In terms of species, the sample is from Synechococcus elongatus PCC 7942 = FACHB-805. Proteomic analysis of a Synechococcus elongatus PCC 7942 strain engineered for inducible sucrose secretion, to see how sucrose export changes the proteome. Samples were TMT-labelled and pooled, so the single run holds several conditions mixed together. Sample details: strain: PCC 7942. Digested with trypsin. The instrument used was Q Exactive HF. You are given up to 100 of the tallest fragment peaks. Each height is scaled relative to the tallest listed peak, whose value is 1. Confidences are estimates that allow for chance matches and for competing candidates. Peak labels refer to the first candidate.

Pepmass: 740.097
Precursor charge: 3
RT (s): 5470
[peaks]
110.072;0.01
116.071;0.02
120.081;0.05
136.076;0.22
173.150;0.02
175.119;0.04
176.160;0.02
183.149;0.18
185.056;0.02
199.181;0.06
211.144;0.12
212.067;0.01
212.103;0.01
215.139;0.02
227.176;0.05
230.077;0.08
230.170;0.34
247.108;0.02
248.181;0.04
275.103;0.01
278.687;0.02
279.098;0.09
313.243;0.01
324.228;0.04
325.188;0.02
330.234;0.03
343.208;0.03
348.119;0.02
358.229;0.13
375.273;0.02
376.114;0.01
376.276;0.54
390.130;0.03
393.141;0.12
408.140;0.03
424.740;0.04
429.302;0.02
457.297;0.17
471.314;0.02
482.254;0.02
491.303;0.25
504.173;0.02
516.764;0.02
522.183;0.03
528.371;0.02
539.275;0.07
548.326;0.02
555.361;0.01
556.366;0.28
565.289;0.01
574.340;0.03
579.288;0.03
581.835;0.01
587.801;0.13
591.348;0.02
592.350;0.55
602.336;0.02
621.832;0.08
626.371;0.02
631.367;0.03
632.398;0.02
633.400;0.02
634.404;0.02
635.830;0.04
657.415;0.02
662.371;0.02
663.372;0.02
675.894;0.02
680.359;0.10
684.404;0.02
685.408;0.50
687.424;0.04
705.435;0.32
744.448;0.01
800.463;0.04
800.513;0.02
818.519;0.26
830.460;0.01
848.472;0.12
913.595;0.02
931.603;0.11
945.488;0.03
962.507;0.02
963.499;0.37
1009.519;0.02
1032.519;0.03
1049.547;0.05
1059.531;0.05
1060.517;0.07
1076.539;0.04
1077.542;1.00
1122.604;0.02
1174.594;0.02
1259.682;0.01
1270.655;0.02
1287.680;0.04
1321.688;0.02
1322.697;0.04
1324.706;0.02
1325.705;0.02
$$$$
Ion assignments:
- 376.28: y1 +K[TMT6plex]
- 491.30: y2 +D
- 592.35: y3 +T
- 705.44: y4 +L
- 818.52: y5 +L
- 931.60: y6 +I
- 358.23: b1 +[TMT6plex]-Q
- 457.30: b2 +V
- 556.37: b3 +V
- 685.41: b4 +E
- 848.47: b5 +Y
- 963.50: b6 +D
- 1077.54: b7 +N
- 1174.59: b8 +P
- 1287.68: b9 +L
- 574.34: y3-18
- 687.42: y4-18
- 800.51: y5-18
- 913.60: y6-18
- 830.46: b5-18
- 945.49: b6-18
- 1059.53: b7-18
- 1060.52: b7-17
- 1270.66: b9-17
- 330.23: a1
- 429.30: a2
- 528.37: a3
- 657.42: a4
- 1049.55: a7
- 1259.68: a9
- 183.15: internal PL-28
- 199.18: internal LI-28
- 211.14: internal PL
- 212.10: internal NP
- 215.14: internal LT
- 227.18: internal LI
- 230.08: internal DN
- 279.10: internal YD
- 324.23: internal PLI
- 325.19: internal NPL
- 390.13: internal EYD-18
- 393.14: internal YDN
- 408.14: internal EYD
- 522.18: internal EYDN
- 136.08: imm(Y)
- 230.17: tag ion
Putative IDs:
#1 [TMT6plex]-QVVEYDNPLILLTDK[TMT6plex]: very high, 99%
PTMs: a TMT 6/10/11-plex tag on the N-terminus and a TMT 6/10/11-plex tag on K15
Chemical formula: C96[13C]8H170N20[15N]2O30
Theoretical neutral mass: 2217.2662 Da
Intensity explained: 81%
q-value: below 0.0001
From protein: Chaperonin GroEL 2 (groEL2, Q5N3T6)
Taxon: Synechococcus sp.
Neutral mass: 2217.269 Da